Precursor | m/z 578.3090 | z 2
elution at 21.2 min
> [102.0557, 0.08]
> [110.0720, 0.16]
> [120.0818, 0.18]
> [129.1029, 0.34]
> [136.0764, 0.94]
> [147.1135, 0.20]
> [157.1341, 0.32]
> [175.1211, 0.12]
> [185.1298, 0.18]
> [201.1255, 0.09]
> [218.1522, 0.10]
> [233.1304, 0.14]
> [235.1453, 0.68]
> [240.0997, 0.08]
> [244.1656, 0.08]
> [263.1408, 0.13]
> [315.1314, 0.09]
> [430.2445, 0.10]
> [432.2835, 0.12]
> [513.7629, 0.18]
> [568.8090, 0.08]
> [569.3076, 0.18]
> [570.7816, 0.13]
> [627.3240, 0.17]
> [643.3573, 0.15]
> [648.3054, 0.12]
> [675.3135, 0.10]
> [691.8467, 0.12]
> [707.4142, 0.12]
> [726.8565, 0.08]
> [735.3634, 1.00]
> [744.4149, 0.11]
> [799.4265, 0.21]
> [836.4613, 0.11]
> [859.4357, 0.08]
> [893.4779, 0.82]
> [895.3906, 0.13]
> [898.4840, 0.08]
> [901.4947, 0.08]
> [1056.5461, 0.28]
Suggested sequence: VYGEQFTIAK
Match probability: 0.99
Modified residues: none; Elemental formula: C54H82N12O16; Theoretical neutral mass: 1154.5972 Da; Intensity explained: 59%; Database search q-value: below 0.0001; Protein: Ig-like domain from next to BRCA1 protein (DEACI_0192, A0A8S0XA84); Location: 44-53; Observed mass: 1154.603 Da
Labelled peaks:
| m/z | ion |
|---|---|
| 102.0557 | imm. E |
| 120.0818 | imm. F |
| 129.1029 | y1-18 |
| 136.0764 | imm. Y |
| 147.1135 | y1 |
| 157.1341 | internal IA-28 |
| 185.1298 | internal IA |
| 201.1255 | y2-17 |
| 218.1522 | y2 |
| 235.1453 | a2 |
| 263.1408 | b2 |
| 315.1314 | internal GEQ |
| 432.2835 | y4 |
| 569.3076 | parent-18(2+) |
| 707.4142 | y6 |
| 836.4613 | y7 |
| 893.4779 | y8 |
| 1056.5461 | y9 |

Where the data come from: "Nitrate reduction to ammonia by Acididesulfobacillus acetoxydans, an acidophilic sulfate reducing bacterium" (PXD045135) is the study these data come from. The sample analysed here came from Acididesulfobacillus acetoxydans. The sample: strain: DSM 29876; material: cells; medium: anoxic basal medium with glycerol and yeast extract; time: mid-exponential phase; treatment: nitrate as electron acceptor (20 mM nitrate). The proteins had been digested by trypsin. Spectra were recorded on Orbitrap Exploris 480 using HCD fragmentation.